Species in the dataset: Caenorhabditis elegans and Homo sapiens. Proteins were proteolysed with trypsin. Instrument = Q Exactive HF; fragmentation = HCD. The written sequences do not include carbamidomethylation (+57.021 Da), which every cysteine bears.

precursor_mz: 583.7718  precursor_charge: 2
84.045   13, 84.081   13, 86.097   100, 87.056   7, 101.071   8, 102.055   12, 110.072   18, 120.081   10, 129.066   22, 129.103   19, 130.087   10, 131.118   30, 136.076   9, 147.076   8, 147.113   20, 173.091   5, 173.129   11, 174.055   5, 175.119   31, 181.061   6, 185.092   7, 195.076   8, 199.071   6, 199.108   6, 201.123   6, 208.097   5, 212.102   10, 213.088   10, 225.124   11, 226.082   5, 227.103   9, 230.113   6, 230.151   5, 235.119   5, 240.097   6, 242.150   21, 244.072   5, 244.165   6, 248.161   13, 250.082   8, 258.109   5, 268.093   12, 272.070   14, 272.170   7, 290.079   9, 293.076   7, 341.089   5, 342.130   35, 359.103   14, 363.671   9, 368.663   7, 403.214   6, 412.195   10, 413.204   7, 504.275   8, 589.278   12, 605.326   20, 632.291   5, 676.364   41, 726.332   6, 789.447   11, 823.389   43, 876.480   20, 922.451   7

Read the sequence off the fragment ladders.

Precursor m/z 583.7718, charge 2+, neutral mass 1165.529 Da.

We read the y series from the C-terminus, starting from water plus a proton (19.018):
y1 175.119: +156.101 = R
y2 272.170: +97.051 = P
y3 403.214: +131.044 = M
y? 589.278: +186.064 = tentatively W, or A + D, or E + G, order unknown
y? 726.332: +137.054 = H
y? 823.389: +97.057 = P
y? 922.451: +99.062 = V
Delta (MH+ - last y): 244.09 = tentatively D + E, or M(+15.99) + P, order unknown

So far the sequence reads [244.09]VPH[186.064]MPR, with masses in place of the unread parts.

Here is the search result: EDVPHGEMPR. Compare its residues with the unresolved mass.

244.09: ED, 244.070 by calculation
186.064: GE, 186.064 by calculation
Whole peptide: calculated 1165.519 Da, measured 1165.529.

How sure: high
Fragment annotation:
- 175.119: y_1
- 272.170: y_2
- 403.214: y_3
- 589.278: y_5
- 726.332: y_6
- 363.671: y_6²⁺
- 823.389: y_7
- 412.195: y_7²⁺
- 922.451: y_8
- 102.055: a_1
- 84.045: immonium E-H2O
- 110.072: immonium H